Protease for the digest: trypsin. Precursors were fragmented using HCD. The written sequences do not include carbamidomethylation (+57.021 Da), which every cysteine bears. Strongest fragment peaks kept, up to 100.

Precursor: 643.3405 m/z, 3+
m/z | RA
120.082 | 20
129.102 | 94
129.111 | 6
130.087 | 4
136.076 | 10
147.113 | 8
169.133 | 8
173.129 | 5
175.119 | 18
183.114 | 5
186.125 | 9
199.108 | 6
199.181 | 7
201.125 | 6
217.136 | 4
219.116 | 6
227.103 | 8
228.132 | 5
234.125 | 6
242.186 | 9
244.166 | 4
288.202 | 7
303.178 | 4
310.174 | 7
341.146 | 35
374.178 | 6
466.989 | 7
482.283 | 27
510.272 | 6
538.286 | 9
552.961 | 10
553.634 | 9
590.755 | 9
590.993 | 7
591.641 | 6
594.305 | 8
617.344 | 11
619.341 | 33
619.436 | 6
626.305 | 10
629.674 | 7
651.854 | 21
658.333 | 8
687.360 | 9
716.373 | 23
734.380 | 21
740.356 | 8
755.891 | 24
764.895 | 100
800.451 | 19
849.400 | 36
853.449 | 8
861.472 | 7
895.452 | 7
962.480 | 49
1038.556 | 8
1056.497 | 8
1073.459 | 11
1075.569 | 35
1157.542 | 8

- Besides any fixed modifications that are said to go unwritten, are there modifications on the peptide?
  Yes, the peptide carries carbamylation on the N-terminus.

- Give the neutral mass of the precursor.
  The calculation (m/z − 1.00728) × 3 returns 1927.000 Da.

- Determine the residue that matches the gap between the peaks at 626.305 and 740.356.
  The separation is 114.051, consistent with asparagine (N) at residue mass 114.043.

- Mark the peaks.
  175.12 = y1 +R | 288.20 = y2 +I | 482.28 = y4 +GH | 619.34 = y5 +H | 310.17 = y5^2+ | 734.38 = y6 +D | 849.40 = y7 +D | 962.48 = y8 +L | 1075.57 = y9 +L | 538.29 = y9^2+ | 651.85 = y11^2+ +NI | 716.37 = y12^2+ +E | 764.90 = y13^2+ +P | 552.96 = y14^3+ +K | 626.31 = b5 | 740.36 = b6 +N | 853.45 = b7 +I | 755.89 = y13-H2O^2+ | 199.11 = internal PE-CO | 227.10 = internal PE | 228.13 = internal NI | 242.19 = internal LK | 341.15 = internal PEN

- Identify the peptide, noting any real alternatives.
  [+43.0058]-DLKPENILLDDHGHIR
Match confidence: confident